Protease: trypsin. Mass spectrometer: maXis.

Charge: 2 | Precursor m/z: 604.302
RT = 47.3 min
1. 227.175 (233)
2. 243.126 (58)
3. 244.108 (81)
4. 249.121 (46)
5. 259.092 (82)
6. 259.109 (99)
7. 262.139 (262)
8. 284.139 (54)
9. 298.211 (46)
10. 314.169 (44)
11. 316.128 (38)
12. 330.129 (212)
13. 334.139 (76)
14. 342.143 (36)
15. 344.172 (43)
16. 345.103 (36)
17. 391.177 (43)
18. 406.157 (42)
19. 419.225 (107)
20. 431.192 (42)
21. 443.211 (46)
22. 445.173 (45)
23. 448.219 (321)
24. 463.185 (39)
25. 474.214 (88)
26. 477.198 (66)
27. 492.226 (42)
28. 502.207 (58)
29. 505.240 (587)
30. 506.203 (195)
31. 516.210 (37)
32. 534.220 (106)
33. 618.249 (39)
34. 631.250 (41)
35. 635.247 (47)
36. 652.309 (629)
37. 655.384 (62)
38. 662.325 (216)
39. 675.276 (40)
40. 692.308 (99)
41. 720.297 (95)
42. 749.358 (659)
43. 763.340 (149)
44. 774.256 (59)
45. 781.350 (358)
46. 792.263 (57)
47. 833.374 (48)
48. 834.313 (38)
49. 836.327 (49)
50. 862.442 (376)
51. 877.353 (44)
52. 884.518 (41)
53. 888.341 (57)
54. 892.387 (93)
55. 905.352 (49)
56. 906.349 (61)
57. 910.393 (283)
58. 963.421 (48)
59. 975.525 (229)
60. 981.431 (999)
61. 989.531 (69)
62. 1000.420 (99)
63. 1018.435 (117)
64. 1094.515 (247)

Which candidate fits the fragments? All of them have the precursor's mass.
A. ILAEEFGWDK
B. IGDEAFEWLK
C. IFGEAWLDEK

ILAEEFGWDK, listed as A. Matched b and y ions per candidate: 11 for A, 1 for B and 2 for C.

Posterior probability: 0.99
Assigned peaks:
* 981.43 = y(8)
* 652.31 = y(5)
* 505.24 = y(4)
* 781.35 = y(6)
* 448.22 = y(3)
* 910.39 = y(7)
* 262.14 = y(2)
* 1094.52 = y(9)
* 227.18 = b(2)
* 330.13 = int(AEE)
* 506.20 = int(FGWD)
* 763.34 = y(6)-H2O
* 892.39 = y(7)-H2O
* 259.09 = int(EE)
* 244.11 = int(GW)
* 334.14 = int(EFG)
* 477.20 = int(AEEF)
* 963.42 = y(8)-H2O
* 443.21 = int(LAEE)
* 298.21 = b(3)
* 314.17 = int(LAE)
* 391.18 = y(6)^2
* 431.19 = y(3)-NH3
* 406.16 = int(EEF)
* 463.19 = int(EEFG)
* 316.13 = int(EFG-H2O)